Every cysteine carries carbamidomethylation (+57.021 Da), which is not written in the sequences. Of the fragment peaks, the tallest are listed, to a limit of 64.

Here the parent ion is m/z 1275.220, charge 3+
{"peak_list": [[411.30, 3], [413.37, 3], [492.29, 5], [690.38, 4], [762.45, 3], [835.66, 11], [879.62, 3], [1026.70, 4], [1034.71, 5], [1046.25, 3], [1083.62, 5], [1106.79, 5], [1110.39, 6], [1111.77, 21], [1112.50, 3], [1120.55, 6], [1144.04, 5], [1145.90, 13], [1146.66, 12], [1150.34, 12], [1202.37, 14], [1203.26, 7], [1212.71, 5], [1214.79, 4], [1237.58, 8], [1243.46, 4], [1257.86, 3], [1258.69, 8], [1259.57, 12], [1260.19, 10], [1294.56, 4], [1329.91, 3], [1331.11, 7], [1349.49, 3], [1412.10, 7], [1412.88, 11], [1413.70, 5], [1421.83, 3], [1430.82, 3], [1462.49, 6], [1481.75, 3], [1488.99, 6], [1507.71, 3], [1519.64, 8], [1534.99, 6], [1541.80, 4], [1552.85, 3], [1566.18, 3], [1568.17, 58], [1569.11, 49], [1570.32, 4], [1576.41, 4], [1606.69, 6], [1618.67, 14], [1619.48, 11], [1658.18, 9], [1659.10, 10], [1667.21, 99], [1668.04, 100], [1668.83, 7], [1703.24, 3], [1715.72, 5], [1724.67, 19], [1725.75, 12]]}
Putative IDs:
1. DGGFDPTPDTYAALIACCASAQEPTMGFGFYHEAR, 0.99
PTMs: only the fixed ones; Elemental formula: C167H239N43O55S3; Calculated mass: 3822.6389 Da; Matched intensity: 46%; Bond coverage: 13 of 34; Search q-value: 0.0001; From protein: Pentacotripeptide-repeat region of PRORP domain-containing protein (Tb10.389.0260, Q388S7); Neutral mass: 3822.638 Da; Order taken from the database: D1-F4, P8-Y11, A16-A21, P24-M26, G27-R35
Fragment matches: {"b5": 492.29, "b7": 690.38, "y14^2+": 835.66, "y9": 1083.62, "y30^3+": 1111.77, "y20^2+": 1145.90, "y31^3+": 1150.34, "y21^2+": 1202.37, "b12": 1237.58, "y22^2+": 1258.69, "y24^2+": 1329.91, "y12": 1412.88, "y12 isotope": 1413.70, "y13": 1541.80, "b30-18^2+": 1566.18, "y28^2+": 1568.17, "y29^2+": 1618.67, "y30-18^2+ or y30-17^2+": 1658.18, "y30^2+": 1667.21, "y31^2+": 1724.67}

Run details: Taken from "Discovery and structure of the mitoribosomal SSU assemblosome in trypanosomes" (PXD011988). The sample derives from Trypanosoma brucei brucei TREU927. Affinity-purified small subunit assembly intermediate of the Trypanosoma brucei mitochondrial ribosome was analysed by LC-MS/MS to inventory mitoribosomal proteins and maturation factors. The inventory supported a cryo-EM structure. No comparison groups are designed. Sample details: strain: TREU927; material: affinity-purified mitoribosomal small subunit assembly intermediate. Cleavage enzyme: trypsin. The data come from LTQ Orbitrap Elite. Fragment m/z values are accurate only to about 0.5.